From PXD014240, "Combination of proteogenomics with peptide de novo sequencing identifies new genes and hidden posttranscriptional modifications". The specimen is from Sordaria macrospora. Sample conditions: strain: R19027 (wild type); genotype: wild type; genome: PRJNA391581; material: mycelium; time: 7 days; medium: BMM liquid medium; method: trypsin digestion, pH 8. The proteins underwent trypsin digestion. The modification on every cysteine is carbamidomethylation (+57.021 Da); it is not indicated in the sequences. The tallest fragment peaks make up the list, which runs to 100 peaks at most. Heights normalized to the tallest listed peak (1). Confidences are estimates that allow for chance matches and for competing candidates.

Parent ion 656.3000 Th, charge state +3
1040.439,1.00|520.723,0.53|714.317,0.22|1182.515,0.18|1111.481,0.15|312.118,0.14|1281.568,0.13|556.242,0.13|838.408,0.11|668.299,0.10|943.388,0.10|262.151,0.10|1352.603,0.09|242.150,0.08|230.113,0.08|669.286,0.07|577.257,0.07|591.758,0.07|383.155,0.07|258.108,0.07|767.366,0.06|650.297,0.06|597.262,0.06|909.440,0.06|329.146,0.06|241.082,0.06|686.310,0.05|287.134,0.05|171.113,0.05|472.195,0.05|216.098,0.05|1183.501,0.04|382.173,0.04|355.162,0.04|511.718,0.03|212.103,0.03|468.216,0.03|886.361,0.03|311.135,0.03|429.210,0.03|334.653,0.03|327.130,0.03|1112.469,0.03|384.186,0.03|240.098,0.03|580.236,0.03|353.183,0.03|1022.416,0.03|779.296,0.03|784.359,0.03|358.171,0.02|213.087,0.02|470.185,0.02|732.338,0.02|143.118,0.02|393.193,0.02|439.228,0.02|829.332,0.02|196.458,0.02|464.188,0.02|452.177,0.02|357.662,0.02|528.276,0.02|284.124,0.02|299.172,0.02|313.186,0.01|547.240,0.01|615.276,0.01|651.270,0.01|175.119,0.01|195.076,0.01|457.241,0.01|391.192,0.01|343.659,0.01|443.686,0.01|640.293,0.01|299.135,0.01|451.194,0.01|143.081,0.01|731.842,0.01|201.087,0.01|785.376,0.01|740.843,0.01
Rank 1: QEAASQAVAAPGGDHGEESR
Estimated confidence: 0.99
Modified residues: none
Calculated mass: 1965.8777 Da
Error: +0.3 ppm
Intensity explained: 84%
From protein: non-specific serine/threonine protein kinase (SMACR_00192, A0A8S9A5J2)
Protein's organism: Sordaria macrospora
Precursor neutral mass: 1965.878 Da
Ions assigned: 1040.439 -> y10, 520.723 -> y10²⁺, 714.317 -> y6, 1182.515 -> y12, 1111.481 -> y11, 312.118 -> b3-NH3, 556.242 -> y11²⁺, 838.408 -> b9-H2O, 668.299 -> b7-H2O, 943.388 -> y9, 262.151 -> y2, 242.150 -> AVA internal, 230.113 -> a2, 669.286 -> b7-NH3, 577.257 -> y5, 591.758 -> y12²⁺, 383.155 -> b4-NH3, 258.108 -> b2, 767.366 -> b8-H2O, 650.297 -> parent-H2O³⁺, 597.262 -> b6-H2O, 909.440 -> b10-H2O, 329.146 -> b3, 241.082 -> b2-NH3, 686.310 -> b7, 287.134 -> ASQ internal, 171.113 -> AV internal, 472.195 -> y9²⁺, 216.098 -> SQ internal, 382.173 -> b4-H2O, 511.718 -> y10-H2O²⁺, 212.103 -> PGG internal, 886.361 -> y8, 311.135 -> b3-H2O, 327.130 -> PGGD internal, 240.098 -> b2-H2O, 784.359 -> y16²⁺, 358.171 -> AASQ internal, 470.185 -> b5-NH3, 143.118 -> AV-CO internal, 464.188 -> PGGDH internal, 357.662 -> y6²⁺, 299.172 -> QAV internal, 313.186 -> AVAA internal, 547.240 -> y11-H2O²⁺, 615.276 -> b6, 175.119 -> y1, 391.192 -> y3, 443.686 -> y8²⁺, 143.081 -> AA internal, 731.842 -> y15-H2O²⁺, 201.087 -> EA internal, 785.376 -> b8, 740.843 -> y15²⁺